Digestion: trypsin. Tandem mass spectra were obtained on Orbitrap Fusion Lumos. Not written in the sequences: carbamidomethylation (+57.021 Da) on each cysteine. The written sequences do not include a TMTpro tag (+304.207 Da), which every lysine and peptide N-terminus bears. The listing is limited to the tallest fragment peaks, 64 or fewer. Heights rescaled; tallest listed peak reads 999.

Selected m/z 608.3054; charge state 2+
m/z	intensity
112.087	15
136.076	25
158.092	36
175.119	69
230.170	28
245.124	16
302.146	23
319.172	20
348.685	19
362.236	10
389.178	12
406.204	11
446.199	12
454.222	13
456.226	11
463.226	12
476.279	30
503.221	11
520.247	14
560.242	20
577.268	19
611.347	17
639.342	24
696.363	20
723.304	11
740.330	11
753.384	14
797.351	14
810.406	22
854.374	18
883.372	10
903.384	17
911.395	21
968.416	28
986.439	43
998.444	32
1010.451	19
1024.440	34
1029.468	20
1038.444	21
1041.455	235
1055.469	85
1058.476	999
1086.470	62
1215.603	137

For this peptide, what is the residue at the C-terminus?
R (arginine).

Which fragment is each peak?
  175.12 y1
  319.17 y3
  406.20 y4
  463.23 y5
  520.25 y6
  577.27 y7
  740.33 y8
  797.35 y9
  854.37 y10
  362.24 b1
  476.28 b3
  639.34 b4
  696.36 b5
  753.38 b6
  810.41 b7
  158.09 y1-NH3
  245.12 y2-NH3
  302.15 y3-NH3
  389.18 y4-NH3
  446.20 y5-NH3
  503.22 y6-NH3
  560.24 y7-NH3
  723.30 y8-NH3
  611.35 a4
  1215.60 p
  112.09 imm R-NH3
  136.08 imm Y

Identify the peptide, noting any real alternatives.
1. GGGYGGGSGSR, probability 99%